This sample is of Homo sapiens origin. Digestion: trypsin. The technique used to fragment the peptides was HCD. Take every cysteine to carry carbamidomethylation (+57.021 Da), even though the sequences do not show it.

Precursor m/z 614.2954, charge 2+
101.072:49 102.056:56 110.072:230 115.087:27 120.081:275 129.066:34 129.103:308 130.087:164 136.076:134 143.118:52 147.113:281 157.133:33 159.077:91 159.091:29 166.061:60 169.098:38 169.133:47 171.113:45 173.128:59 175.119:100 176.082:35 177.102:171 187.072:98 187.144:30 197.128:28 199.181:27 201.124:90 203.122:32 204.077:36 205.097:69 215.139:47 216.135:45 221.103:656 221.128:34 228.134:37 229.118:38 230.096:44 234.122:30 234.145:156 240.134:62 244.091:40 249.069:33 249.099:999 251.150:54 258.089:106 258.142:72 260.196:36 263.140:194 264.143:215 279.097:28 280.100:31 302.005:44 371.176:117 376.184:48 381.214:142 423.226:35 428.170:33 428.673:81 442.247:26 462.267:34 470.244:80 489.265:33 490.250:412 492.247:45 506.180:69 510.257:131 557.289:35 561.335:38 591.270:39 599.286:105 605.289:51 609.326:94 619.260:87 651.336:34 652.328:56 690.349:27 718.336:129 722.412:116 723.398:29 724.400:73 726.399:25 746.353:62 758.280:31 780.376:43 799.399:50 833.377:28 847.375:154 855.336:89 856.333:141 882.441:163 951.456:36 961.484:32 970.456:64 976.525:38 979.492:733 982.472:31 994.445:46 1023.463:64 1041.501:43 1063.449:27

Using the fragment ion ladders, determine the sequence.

Precursor record: m/z 614.2954 | charge 2+ | neutral mass 1226.576 Da.

y series, read from the C-terminus, starting from water plus a proton (19.018):
y1 147.113: +128.095 = K
y2 234.145: +87.032 = S
y3 381.214: +147.069 = F
y4 510.257: +129.043 = E
y5 609.326: +99.069 = V
y6 722.412: +113.086 = L/I
y7 882.441: +160.029 = C(+57.02)
y8 979.492: +97.051 = P
Last y ion to whole peptide (MH+): 248.09 = a mass that would fit M(+15.99) + T

The b ions, taken from the N-terminus, build up from a proton (1.007):
b2 249.099: +248.092 = a mass that would fit M(+15.99) + T
b4 506.180: +257.081 = a mass that would fit C(+57.02) + P
b6 718.336: +212.156 = a mass that would fit L/I + V
b7 847.375: +129.039 = E
b8 994.445: +147.070 = F
(MH+ - H2O) less the final b ion: 215.13 = a mass that would fit K + S

Sequence with mass gaps: (248.092 Da)PCLVEFSK. Any L could be I.

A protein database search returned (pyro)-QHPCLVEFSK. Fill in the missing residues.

248.092 = (pyro)-QH (calculated 248.091)
Whole peptide: calculated 1226.575 Da, measured 1226.576.

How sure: 0.99
What each peak is:
147.113 y1
234.145 y2
381.214 y3
510.257 y4
609.326 y5
722.412 y6
882.441 y7
979.492 y8
490.250 y8^2
249.099 b2
506.180 b4
718.336 b6
847.375 b7
994.445 b8
129.103 y1-H2O
130.087 y1-NH3
216.135 y2-H2O
492.247 y4-H2O
961.484 y8-H2O
221.103 a2
605.289 parent-H2O^2
201.124 internal-VE-CO
229.118 internal-VE
230.096 internal-PC-CO
258.089 internal-PC
371.176 internal-PCL
470.244 internal-PCLV
599.286 internal-PCLVE
746.353 internal-PCLVEF
101.072 Imm-Q
102.056 Imm-E
110.072 Imm-H
120.081 Imm-F